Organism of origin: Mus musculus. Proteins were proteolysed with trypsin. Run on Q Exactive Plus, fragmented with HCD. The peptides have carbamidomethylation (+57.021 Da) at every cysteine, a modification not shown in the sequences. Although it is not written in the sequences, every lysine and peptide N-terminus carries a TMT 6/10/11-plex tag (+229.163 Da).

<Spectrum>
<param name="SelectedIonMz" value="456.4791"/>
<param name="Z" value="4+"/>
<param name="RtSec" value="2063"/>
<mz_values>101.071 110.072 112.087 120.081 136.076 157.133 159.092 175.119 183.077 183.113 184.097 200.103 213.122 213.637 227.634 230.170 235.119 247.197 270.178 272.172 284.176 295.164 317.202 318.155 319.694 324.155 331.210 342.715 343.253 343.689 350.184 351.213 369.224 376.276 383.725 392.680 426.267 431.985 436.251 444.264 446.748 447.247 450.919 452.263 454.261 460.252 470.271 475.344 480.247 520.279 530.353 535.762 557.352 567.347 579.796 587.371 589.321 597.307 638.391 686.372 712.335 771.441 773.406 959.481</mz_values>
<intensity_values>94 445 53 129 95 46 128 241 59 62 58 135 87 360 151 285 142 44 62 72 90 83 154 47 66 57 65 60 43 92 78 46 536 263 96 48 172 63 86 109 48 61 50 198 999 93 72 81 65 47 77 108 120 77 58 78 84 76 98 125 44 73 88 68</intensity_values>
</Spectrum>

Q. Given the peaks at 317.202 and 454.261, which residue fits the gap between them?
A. Peak-to-peak difference 137.059; matches histidine (H), residue mass 137.059.

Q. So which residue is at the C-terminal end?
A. R = arginine.

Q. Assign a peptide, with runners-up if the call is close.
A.
1. SHIAQWSPHT[Phospho]PPR, probability 99%

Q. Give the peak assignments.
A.
  454.261 b2
  369.224 y3
  110.072 immonium H
  230.170 tag ion
  175.119 y1
  452.263 y4-H3PO4
  426.267 a2
  317.202 b1
  227.634 b2++
  235.119 internal PH
  200.103 internal AQ
  159.092 immonium W
  686.372 y6-H3PO4
  383.725 b5++
  101.071 immonium Q
  343.689 y6-H3PO4++
  284.176 b3++
  773.406 y7-H3PO4
  436.251 b2-H2O
  589.321 y5-H3PO4
  295.164 y5-H3PO4++
  567.347 b3
  272.172 y2
  959.481 y8-H3PO4
  319.694 b4++
  480.247 y8-H3PO4++
  431.985 parent-H3PO4++++
  579.796 y10-H3PO4++
  112.087 immonium R-NH3
  392.680 y6++
  520.279 b7++
  351.213 y3-H2O

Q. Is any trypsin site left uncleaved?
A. The peptide contains none.

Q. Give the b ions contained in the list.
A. b1, b2, b3, b4, b5 and b7.

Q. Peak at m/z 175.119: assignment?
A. m/z: 175.119 | Ion: y1 | Description: the last residue (R), charge 1+

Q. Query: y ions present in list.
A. y1, y2, y3 and y6.